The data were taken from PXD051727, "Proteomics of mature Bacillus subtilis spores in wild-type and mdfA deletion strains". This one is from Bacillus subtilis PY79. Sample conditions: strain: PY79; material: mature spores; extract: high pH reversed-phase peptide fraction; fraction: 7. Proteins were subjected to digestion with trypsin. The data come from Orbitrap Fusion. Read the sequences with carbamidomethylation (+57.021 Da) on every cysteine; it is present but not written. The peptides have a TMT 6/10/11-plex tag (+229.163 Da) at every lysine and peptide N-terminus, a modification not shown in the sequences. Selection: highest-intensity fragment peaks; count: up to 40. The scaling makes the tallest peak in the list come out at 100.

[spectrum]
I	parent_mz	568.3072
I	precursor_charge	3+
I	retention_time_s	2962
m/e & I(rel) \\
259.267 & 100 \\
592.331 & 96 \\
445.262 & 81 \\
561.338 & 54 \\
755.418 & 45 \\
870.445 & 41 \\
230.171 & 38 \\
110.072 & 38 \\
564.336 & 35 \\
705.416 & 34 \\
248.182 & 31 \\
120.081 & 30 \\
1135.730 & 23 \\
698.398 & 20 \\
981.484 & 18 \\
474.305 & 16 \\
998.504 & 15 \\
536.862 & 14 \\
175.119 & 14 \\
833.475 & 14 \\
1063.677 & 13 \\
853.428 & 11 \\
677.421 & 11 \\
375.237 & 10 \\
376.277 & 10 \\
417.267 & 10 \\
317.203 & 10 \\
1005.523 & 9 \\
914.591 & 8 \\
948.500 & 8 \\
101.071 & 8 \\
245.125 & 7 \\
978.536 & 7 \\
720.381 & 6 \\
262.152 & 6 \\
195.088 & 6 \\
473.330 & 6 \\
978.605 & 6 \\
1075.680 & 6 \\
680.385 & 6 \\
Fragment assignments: immonium Q (101.071), immonium H (110.072), immonium F (120.081), y1 (175.119), internal GH (195.088), intact tag (230.171), y2-NH3 (245.125), y2 (262.152), b1 (317.203), y3 (375.237), a2 (417.267), b2 (445.262), y4 (474.305), y5 (561.338), a3 (564.336), b3 (592.331), a4 (677.421), y6-H2O (680.385), y6 (698.398), b4 (705.416), y7 (755.418), b5 (833.475), y8 (870.445), b6 (948.500), y9-NH3 (981.484), y9 (998.504), b7 (1005.523)
Sequences that fit:
#1 SQFLQN[Deamidated]GHSVLSR, 99%
Formula: C71[13C]4H120N21[15N]O23; Share of listed intensity explained: 74%; Bond coverage: 12 of 12; Residues whose order the peaks leave open: none